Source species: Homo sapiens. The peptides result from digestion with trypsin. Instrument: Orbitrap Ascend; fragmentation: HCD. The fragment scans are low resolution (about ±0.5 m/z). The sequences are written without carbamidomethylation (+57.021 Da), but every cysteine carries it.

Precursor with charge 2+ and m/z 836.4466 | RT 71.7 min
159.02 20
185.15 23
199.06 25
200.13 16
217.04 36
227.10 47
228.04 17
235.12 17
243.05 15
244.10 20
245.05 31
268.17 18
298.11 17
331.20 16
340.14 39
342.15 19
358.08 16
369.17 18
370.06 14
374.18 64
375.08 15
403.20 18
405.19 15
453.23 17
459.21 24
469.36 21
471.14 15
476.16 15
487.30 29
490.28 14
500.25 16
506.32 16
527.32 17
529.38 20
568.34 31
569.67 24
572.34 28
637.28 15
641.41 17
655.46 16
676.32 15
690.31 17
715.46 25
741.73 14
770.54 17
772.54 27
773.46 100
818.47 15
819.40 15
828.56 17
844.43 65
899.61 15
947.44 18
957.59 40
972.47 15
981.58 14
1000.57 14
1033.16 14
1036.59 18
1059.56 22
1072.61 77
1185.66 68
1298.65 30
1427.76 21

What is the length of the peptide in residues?
The peptide is 14 residues long.

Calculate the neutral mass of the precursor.
1670.879 Da, found by subtracting 1.00728 from the m/z and multiplying the difference by 2.

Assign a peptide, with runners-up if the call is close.
FPEILDLAPFCTLK(+8) (prob. 99%)

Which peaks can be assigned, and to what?
773.46,y6
1072.61,y9
1185.66,y10
844.43,y7
374.18,b3
227.10,b2-H2O
957.59,y8
217.04,a2
245.05,b2
1298.65,y11
487.30,b4
572.34,a5
715.46,b6
459.21,a4
469.36,b4-H2O
1427.76,y12
529.38,y4
268.17,y2
369.17,y3
828.56,b7
899.61,b8
375.08,b3 M+1
676.32,y5

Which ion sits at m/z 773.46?
The ion observed at m/z 773.46 is y6. It represents the last 6 residues (PFCTLK), charge 1+.

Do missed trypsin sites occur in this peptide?
None were missed.

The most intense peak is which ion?
The signal at m/z 773.46 is annotated y6: the last 6 residues (PFCTLK), charge 1+.